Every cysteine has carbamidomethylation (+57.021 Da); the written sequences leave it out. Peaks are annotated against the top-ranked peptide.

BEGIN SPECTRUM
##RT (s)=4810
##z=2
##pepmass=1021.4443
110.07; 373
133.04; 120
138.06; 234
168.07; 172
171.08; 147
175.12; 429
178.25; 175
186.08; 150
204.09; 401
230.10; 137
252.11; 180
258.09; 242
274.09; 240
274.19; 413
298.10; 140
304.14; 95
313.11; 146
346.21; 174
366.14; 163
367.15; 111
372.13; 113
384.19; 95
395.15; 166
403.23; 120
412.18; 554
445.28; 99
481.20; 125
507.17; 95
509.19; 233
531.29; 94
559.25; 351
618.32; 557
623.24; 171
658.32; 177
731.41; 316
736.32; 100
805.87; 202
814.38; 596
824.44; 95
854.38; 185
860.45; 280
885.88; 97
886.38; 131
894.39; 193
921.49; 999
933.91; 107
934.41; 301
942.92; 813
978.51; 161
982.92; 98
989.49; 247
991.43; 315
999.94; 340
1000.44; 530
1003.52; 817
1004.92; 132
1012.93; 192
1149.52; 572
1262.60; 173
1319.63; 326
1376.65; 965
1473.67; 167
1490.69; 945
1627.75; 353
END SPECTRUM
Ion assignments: 175.12: y1+ +R, 274.19: y2+ +V, 403.23: y3+ +E, 531.29: y4+ +Q, 618.32: y5+ +S, 731.41: y6+ +I, 860.45: y7+ +E, 989.49: y8+ +E, 1149.52: y9+ +C, 1262.60: y10+ +L, 1319.63: y11+ +G, 1376.65: y12+ +G, 1490.69: y13+ +N, 1627.75: y14+ +H, 814.38: y14++, 894.39: y15++ +C, 942.92: y16++ +P, 1473.67: y13-NH3+, 805.87: y14-NH3++, 885.88: y15-NH3++, 933.91: y16-H2O++, 934.41: y16-NH3++, 1012.93: prec-NH3++, 230.10: PC-CO internal, 252.11: HN internal, 258.09: PC internal, 298.10: CH internal, 395.15: PCH internal, 509.19: PCHN internal, 623.24: PCHNGG internal, 110.07: imm(H), 133.04: imm(C(cam)), 886.38: y15-NH3++ iso1
Candidate: (+43.01)-NPCHNGGLCEEISQEVR 90%
Calculated mass: 2040.8742 Da
Mass error: -0.1 ppm
Matched intensity: 58%
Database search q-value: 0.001
Observed mass: 2040.874 Da

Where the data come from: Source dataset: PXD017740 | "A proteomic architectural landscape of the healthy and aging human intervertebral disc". The sample is from Homo sapiens. Conditions of this sample: material: intervertebral disc; extract: 4M guanidine hydrochloride extract, tryptic peptides; fraction: high pH reversed-phase fraction 2. The enzyme used for digestion was trypsin. Recorded with HCD fragmentation (instrument: Orbitrap Fusion Lumos).